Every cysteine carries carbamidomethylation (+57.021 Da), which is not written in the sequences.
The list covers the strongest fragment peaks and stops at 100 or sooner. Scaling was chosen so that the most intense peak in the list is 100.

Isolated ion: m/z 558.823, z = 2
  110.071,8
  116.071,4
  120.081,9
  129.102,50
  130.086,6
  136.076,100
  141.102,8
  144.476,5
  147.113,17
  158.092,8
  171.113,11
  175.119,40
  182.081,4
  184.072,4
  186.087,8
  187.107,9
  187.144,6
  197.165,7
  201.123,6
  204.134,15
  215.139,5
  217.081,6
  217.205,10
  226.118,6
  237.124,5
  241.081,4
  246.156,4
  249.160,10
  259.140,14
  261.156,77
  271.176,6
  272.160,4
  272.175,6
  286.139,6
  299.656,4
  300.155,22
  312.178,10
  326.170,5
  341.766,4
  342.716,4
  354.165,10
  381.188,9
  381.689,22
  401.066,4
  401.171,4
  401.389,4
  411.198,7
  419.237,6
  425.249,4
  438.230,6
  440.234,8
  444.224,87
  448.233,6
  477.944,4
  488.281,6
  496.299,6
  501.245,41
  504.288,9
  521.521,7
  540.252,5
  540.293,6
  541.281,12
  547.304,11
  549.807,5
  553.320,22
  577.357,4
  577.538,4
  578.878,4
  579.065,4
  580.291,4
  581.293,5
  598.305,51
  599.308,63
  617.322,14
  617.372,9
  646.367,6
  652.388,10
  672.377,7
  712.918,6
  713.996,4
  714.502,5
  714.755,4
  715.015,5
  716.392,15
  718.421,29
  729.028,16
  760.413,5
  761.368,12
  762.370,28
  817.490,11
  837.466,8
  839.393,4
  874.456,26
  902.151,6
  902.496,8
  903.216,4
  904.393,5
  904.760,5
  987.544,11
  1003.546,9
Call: LGEVTLSK[GG]R (90%)
Formula: C47H85N15O16; Calculated mass: 1115.6299 Da; Matched intensity: 12%; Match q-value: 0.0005; Protein: Fructose-bisphosphate aldolase (A0A0F7SJ72); Neutral mass: 1115.631 Da; Residues whose order the peaks leave open: S7-K8
Fragment assignments:
158.09 y_1-NH3
171.11 b_2
175.12 y_1
272.16 a_3
300.16 b_3
504.29 y_3
617.37 y_4
718.42 y_5
817.49 y_6
1003.55 y_8
Apparently also in the isolation window: KINNVVLCR [z=2] - y_3 448.23, y_4 547.30, y_5 646.37, y_6 760.41, y_7 874.46, y_8 987.54

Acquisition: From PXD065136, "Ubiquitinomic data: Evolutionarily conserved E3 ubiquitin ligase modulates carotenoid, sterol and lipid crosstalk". Sample: Phaffia rhodozyma. Recorded for this sample: strain: CBS 6938; material: cells; time: 12 h culture; extract: K-ε-GG ubiquitin remnant peptide enrichment. Peptides were produced with trypsin as the protease. Mass spectrometer: Q Exactive HF-X. Fragmentation method: HCD.